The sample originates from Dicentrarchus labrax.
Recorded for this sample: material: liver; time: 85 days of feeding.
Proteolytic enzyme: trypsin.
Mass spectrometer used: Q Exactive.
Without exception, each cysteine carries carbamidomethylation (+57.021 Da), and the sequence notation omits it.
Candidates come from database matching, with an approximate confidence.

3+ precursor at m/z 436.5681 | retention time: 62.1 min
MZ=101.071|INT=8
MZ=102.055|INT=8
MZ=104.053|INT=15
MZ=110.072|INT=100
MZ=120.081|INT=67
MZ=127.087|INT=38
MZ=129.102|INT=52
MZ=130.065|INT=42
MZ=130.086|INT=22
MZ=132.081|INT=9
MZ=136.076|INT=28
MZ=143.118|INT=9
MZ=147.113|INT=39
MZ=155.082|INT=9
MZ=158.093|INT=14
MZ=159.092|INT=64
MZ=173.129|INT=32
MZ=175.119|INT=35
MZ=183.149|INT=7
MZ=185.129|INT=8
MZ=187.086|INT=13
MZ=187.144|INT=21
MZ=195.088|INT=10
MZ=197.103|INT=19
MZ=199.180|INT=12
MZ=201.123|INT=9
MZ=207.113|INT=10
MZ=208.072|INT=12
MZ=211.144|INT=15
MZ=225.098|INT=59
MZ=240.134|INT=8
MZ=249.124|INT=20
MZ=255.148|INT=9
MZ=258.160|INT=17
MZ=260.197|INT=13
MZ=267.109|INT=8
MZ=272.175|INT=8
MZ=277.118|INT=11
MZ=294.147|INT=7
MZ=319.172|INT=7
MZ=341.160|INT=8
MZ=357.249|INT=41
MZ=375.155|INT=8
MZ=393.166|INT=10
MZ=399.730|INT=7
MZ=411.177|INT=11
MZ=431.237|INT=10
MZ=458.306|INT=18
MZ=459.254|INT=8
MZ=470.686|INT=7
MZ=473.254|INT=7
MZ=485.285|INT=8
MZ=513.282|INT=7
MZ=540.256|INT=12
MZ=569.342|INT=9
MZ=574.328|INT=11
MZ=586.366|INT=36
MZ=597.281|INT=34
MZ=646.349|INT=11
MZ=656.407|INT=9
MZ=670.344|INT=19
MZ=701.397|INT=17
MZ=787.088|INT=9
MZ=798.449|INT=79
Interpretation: VWSHPGWTPLK
Chance of being right: 0.99
PTMs: none
Molecular formula: C64H90N16O14
Monoisotopic mass: 1306.6822 Da
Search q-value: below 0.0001
Taxon: Dicentrarchus labrax
Precursor neutral mass: 1306.682 Da
Labelled peaks:
MZ=101.071|INT=8 [?]
MZ=102.055|INT=8 [?]
MZ=104.053|INT=15 [?]
MZ=110.072|INT=100 [H immonium]
MZ=120.081|INT=67 [?]
MZ=127.087|INT=38 [?]
MZ=129.102|INT=52 [y1-H2O]
MZ=130.065|INT=42 [?]
MZ=130.086|INT=22 [y1-NH3]
MZ=132.081|INT=9 [?]
MZ=136.076|INT=28 [?]
MZ=143.118|INT=9 [?]
MZ=147.113|INT=39 [y1]
MZ=155.082|INT=9 [?]
MZ=158.093|INT=14 [?]
MZ=159.092|INT=64 [W immonium]
MZ=173.129|INT=32 [?]
MZ=175.119|INT=35 [?]
MZ=183.149|INT=7 [?]
MZ=185.129|INT=8 [?]
MZ=187.086|INT=13 [?]
MZ=187.144|INT=21 [?]
MZ=195.088|INT=10 [?]
MZ=197.103|INT=19 [?]
MZ=199.180|INT=12 [?]
MZ=201.123|INT=9 [?]
MZ=207.113|INT=10 [?]
MZ=208.072|INT=12 [?]
MZ=211.144|INT=15 [?]
MZ=225.098|INT=59 [?]
MZ=240.134|INT=8 [?]
MZ=249.124|INT=20 [?]
MZ=255.148|INT=9 [?]
MZ=258.160|INT=17 [a2]
MZ=260.197|INT=13 [y2]
MZ=267.109|INT=8 [?]
MZ=272.175|INT=8 [?]
MZ=277.118|INT=11 [?]
MZ=294.147|INT=7 [?]
MZ=319.172|INT=7 [?]
MZ=341.160|INT=8 [internal-PGW]
MZ=357.249|INT=41 [y3]
MZ=375.155|INT=8 [?]
MZ=393.166|INT=10 [internal-WSH-H2O]
MZ=399.730|INT=7 [y7^2]
MZ=411.177|INT=11 [internal-WSH]
MZ=431.237|INT=10 [?]
MZ=458.306|INT=18 [?]
MZ=459.254|INT=8 [y8-H2O^2]
MZ=470.686|INT=7 [?]
MZ=473.254|INT=7 [?]
MZ=485.285|INT=8 [?]
MZ=513.282|INT=7 [?]
MZ=540.256|INT=12 [?]
MZ=569.342|INT=9 [?]
MZ=574.328|INT=11 [?]
MZ=586.366|INT=36 [?]
MZ=597.281|INT=34 [?]
MZ=646.349|INT=11 [?]
MZ=656.407|INT=9 [?]
MZ=670.344|INT=19 [?]
MZ=701.397|INT=17 [y6]
MZ=787.088|INT=9 [?]
MZ=798.449|INT=79 [y7]